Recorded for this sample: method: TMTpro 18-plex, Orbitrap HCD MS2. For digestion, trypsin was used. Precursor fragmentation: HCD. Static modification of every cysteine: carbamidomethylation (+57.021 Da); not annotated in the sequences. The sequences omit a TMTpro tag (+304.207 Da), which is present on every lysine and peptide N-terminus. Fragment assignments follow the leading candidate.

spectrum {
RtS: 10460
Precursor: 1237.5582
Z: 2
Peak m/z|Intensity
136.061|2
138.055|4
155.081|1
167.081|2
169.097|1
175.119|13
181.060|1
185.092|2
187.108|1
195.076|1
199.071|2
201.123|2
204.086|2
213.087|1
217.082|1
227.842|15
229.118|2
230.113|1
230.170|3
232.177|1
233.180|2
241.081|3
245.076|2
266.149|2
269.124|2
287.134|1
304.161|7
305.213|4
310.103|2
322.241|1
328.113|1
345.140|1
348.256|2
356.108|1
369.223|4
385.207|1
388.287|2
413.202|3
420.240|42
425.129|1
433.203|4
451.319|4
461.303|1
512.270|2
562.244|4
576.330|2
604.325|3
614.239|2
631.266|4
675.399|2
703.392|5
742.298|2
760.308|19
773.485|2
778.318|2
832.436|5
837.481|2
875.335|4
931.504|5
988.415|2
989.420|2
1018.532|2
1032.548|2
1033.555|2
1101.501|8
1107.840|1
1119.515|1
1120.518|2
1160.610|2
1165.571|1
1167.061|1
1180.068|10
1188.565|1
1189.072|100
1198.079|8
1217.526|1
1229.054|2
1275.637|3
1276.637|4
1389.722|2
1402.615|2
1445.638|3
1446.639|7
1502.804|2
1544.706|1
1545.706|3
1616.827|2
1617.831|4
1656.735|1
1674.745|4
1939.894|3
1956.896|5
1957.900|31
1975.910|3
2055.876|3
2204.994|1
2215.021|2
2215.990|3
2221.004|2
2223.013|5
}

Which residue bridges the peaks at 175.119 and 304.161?
Here the gap is 129.042, a match for glutamate (E) with its residue mass of 129.043.

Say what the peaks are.
y(1)	175.119
y(2)	304.161
y(3)	433.203
y(4)	562.244
b(1)	420.240
b(3)	604.325
b(4)	703.392
b(5)	832.436
b(6)	931.504
b(7)	1032.548
b(8)	1160.610
b(9)	1275.637
b(12)	1616.827
y(2)-NH3	287.134
y(5)-H3PO4	631.266
y(6)-H3PO4	760.308
y(7)-H3PO4	875.335
y(8)-H3PO4	988.415
y(9)-H3PO4	1101.501
y(12)-H3PO4	1445.638
y(13)-H3PO4	1544.706
y(17)-H3PO4	1956.896
a(3)	576.330
a(4)	675.399
prec-H3PO4++	1188.565
prec-NH3++	1229.054
int. TQD	345.140
int. PSVE	413.202
int. PSVEV	512.270
whole tag	305.213
y(8)-H3PO4 M+1	989.420
b(7) M+1	1033.555
b(9) M+1	1276.637

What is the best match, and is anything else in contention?
1. DPSVEVTQDLIDES(ph)EEER	99%

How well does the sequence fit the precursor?
The m/z should be 1237.5608 in theory, so the error is -2.1 ppm.